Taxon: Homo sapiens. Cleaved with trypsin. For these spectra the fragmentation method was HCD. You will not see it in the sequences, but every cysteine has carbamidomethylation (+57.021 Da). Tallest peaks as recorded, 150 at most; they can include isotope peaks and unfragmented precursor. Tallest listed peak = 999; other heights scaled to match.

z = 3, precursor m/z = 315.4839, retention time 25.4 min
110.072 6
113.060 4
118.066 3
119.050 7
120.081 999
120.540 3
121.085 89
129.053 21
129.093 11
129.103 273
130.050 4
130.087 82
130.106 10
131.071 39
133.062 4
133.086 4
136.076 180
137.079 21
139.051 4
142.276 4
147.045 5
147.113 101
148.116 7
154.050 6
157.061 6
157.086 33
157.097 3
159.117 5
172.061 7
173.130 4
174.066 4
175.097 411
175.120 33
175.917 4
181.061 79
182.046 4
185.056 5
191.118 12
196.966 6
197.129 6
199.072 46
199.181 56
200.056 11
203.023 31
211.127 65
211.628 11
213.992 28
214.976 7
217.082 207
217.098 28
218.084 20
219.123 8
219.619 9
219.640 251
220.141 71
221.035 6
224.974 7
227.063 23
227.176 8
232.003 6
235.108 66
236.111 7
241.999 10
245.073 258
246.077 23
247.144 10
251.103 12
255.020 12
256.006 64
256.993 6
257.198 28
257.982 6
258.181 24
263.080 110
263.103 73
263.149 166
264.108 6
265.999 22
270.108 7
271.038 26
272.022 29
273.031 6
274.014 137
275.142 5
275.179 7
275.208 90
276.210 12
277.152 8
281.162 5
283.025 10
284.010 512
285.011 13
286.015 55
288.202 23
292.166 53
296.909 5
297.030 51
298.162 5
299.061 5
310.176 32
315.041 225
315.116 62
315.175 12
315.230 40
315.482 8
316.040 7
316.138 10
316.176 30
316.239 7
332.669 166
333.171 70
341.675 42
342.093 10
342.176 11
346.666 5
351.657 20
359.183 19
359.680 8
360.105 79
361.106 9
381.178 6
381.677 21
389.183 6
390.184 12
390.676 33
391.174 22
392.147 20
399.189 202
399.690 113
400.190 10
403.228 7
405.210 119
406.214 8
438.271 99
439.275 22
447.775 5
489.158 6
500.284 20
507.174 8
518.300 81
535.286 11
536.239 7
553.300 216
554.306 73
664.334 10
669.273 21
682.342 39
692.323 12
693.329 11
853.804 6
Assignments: [(147.113, "y1"), (275.208, "y2"), (438.271, "y3"), (219.640, "y3 2+"), (553.300, "y4"), (277.152, "y4 2+"), (682.342, "y5"), (341.675, "y5 2+"), (399.189, "y6 2+"), (263.103, "b2"), (392.147, "b3"), (507.174, "b4"), (129.103, "y1-H2O"), (130.087, "y1-NH3"), (257.198, "y2-H2O"), (258.181, "y2-NH3"), (211.127, "y3-NH3 2+"), (535.286, "y4-H2O"), (664.334, "y5-H2O"), (332.669, "y5-H2O 2+"), (390.184, "y6-H2O 2+"), (390.676, "y6-NH3 2+"), (489.158, "b4-H2O"), (235.108, "a2"), (315.482, "p 3+"), (292.166, "internal YK"), (342.093, "internal DED-H2O"), (360.105, "internal DED"), (536.239, "internal EDYK"), (120.081, "immonium F"), (136.076, "immonium Y"), (121.085, "immonium F 13C"), (130.106, "y1-H2O 13C"), (137.079, "immonium Y 13C"), (148.116, "y1 13C"), (211.628, "y3-NH3 2+ 13C"), (220.141, "y3 2+ 13C"), (236.111, "a2 13C"), (264.108, "b2 13C"), (276.210, "y2 13C"), (333.171, "y5-H2O 2+ 13C"), (342.176, "y5 2+ 13C"), (361.106, "internal DED 13C"), (391.174, "y6-NH3 2+ 13C"), (399.690, "y6 2+ 13C"), (400.190, "y6 2+ 13C2"), (439.275, "y3 13C"), (554.306, "y4 13C")]
Best hit: FDEDYKK - very high
Modified residues: none
Elemental formula: C43H61N9O15
Theoretical neutral mass: 943.4287 Da
Precursor error: +1.2 ppm
Matched intensity: 51%
Cleavages seen: 6 of 6
Source protein: Sulfotransferase 1C4 (SULT1C4, O75897)
Residues: 283-289
Neutral mass: 943.430 Da
Residues whose order the peaks leave open: none